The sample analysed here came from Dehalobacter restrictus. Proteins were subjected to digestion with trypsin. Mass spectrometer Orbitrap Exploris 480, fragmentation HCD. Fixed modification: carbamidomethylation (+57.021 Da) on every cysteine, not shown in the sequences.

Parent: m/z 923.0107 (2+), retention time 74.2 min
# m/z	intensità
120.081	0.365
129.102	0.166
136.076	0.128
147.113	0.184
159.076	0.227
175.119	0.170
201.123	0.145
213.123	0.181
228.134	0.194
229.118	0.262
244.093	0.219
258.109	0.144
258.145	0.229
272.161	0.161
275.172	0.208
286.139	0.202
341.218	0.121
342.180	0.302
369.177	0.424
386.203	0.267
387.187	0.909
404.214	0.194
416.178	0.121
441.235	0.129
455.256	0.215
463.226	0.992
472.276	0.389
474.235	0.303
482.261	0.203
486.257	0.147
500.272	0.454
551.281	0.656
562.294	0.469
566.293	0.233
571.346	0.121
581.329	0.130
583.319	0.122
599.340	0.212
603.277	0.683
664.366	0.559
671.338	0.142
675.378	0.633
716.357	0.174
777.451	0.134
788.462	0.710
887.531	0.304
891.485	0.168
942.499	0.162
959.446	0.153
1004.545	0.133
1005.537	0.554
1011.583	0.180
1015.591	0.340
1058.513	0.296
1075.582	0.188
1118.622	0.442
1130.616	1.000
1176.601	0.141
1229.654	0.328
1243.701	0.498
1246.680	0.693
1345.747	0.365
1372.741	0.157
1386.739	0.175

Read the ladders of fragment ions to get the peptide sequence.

With m/z 923.0107 and charge 2+, the precursor has a neutral mass of 1844.007 Da.

With water plus a proton (19.018) as the starting point, the y ladder from the C-terminus reads:
y1 147.113: +128.095 = K
y2 275.172: +128.059 = Q
y3 404.214: +129.042 = E
y4 551.281: +147.067 = F
y5 664.366: +113.085 = L/I
y6 777.451: +113.085 = L/I
y7 891.485: +114.034 = N
y8 1005.537: +114.052 = N
y9 1118.622: +113.085 = L/I
y10 1246.680: +128.058 = Q
y11 1345.747: +99.067 = V
Subtracting the last y ion from MH+: 499.27 = residues not identified by this step

Here is the b series, read from the N-terminus and starting from a proton (1.007):
b2 159.076: +158.069 = perhaps A + S, or G + T (order unknown)
b3 272.161: +113.085 = L/I
b4 387.187: +115.026 = D
b5 500.272: +113.085 = L/I
b6 599.340: +99.068 = V

What the steps support is <gap 158.069>LDLVQLNNLLFEQK; they leave the rest open. L = Leu or Ile.

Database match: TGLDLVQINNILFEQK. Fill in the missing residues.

TG accounts for the 158.069 gap (calc. 158.069).
Its calculated mass is 1844.004 Da, and the precursor gives 1844.007.

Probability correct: 0.99
Peak assignments:
120.081,immonium F
129.102,y1-H2O
147.113,y1
159.076,b2
201.123,LD-CO internal
228.134,VQ internal
229.118,LD internal
258.109,EQ internal
258.145,y2-NH3
272.161,b3
275.172,y2
286.139,GLD internal
341.218,LVQ internal
342.180,INN internal
369.177,b4-H2O
386.203,y3-H2O
387.187,b4
404.214,y3
472.276,a5
482.261,b5-H2O
500.272,b5
551.281,y4
571.346,a6
581.329,b6-H2O
599.340,b6
664.366,y5
777.451,y6
891.485,y7
1005.537,y8
1118.622,y9
1229.654,y10-NH3
1246.680,y10
1345.747,y11